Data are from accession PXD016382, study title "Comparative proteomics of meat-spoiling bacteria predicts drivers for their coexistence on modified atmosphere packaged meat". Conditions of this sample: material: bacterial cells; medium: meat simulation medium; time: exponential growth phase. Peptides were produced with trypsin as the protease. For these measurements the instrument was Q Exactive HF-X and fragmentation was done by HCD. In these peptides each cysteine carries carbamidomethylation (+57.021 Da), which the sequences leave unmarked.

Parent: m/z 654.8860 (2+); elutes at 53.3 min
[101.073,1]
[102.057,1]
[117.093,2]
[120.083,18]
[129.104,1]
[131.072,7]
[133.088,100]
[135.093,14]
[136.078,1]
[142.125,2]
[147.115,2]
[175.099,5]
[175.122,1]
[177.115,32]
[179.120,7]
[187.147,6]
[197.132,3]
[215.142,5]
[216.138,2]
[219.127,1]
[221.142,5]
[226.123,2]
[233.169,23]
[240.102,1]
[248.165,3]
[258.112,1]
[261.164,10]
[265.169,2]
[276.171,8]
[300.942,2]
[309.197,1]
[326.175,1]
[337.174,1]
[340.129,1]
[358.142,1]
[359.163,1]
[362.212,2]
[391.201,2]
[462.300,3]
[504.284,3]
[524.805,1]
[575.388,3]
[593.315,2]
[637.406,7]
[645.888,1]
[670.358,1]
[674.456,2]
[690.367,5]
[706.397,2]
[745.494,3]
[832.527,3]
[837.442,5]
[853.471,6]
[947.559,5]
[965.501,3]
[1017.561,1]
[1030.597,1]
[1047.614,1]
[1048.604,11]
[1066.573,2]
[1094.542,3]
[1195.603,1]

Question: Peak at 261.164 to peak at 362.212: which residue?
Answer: A gap of 101.048 fits threonine (T), residue mass 101.048.

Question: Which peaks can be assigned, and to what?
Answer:
- 120.083: Imm-F
- 129.104: y1-18
- 147.115: y1
- 233.169: a2
- 248.165: y2
- 261.164: b2
- 362.212: b3
- 462.300: y4
- 524.805: y10^2+
- 575.388: y5
- 674.456: y6
- 745.494: y7
- 832.527: y8
- 947.559: y9
- 1030.597: y10-18
- 1048.604: y10

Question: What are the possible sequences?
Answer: FLTN(+0.98)SAVLTITK
Certainty: 99%

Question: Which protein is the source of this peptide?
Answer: DUF2187 domain-containing protein (BTBSAS_40124, A0A1D2K490, Brochothrix thermosphacta), residues 33 to 44.

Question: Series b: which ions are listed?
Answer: b2 and b3.